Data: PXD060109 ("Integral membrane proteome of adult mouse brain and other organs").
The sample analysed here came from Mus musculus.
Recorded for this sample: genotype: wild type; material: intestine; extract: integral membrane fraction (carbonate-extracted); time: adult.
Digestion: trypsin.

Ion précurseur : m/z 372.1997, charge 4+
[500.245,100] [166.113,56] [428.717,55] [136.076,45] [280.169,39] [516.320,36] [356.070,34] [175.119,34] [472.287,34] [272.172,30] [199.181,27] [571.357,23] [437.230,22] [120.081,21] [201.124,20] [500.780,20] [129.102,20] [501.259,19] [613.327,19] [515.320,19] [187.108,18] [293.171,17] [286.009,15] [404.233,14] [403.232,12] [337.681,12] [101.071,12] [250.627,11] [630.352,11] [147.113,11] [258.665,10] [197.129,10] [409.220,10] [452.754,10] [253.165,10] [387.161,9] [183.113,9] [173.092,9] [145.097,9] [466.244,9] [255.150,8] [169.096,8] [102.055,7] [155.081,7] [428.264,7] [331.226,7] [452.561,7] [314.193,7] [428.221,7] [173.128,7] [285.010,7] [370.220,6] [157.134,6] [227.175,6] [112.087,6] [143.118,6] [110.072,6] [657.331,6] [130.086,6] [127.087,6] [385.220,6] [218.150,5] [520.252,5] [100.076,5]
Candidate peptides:
* IRDDLQADLDRR (near certain, 99%)
Mods: none; Molecular formula: C60H104N22O22; Calculated mass: 1484.7696 Da; Backbone bonds with an ion: 7 of 11; Taxon: Mus musculus; Observed mass: 1484.770 Da
Matched peaks:
[500.245,100] [b4] [166.113,56] [y2++] [428.717,55] [y7-NH3++] [136.076,45] [unknown] [280.169,39] [y4++] [516.320,36] [unknown] [356.070,34] [unknown] [175.119,34] [y1] [472.287,34] [unknown] [272.172,30] [unknown] [199.181,27] [unknown] [571.357,23] [unknown] [437.230,22] [y7++] [120.081,21] [unknown] [201.124,20] [unknown] [500.780,20] [unknown] [129.102,20] [unknown] [501.259,19] [unknown] [613.327,19] [b5] [515.320,19] [unknown] [187.108,18] [unknown] [293.171,17] [unknown] [286.009,15] [unknown] [404.233,14] [unknown] [403.232,12] [unknown] [337.681,12] [y5++] [101.071,12] [Q immonium] [250.627,11] [b4++] [630.352,11] [unknown] [147.113,11] [unknown] [258.665,10] [unknown] [197.129,10] [unknown] [409.220,10] [unknown] [452.754,10] [unknown] [253.165,10] [b2-NH3] [387.161,9] [int RDD] [183.113,9] [unknown] [173.092,9] [unknown] [145.097,9] [unknown] [466.244,9] [unknown] [255.150,8] [unknown] [169.096,8] [unknown] [102.055,7] [unknown] [155.081,7] [unknown] [428.264,7] [unknown] [331.226,7] [unknown] [452.561,7] [unknown] [314.193,7] [y2-NH3] [428.221,7] [y7-H2O++] [173.128,7] [unknown] [285.010,7] [unknown] [370.220,6] [unknown] [157.134,6] [unknown] [227.175,6] [unknown] [112.087,6] [R-NH3 immonium] [143.118,6] [unknown] [110.072,6] [unknown] [657.331,6] [y5-NH3] [130.086,6] [unknown] [127.087,6] [b2-NH3++] [385.220,6] [b3] [218.150,5] [unknown] [520.252,5] [unknown] [100.076,5] [unknown]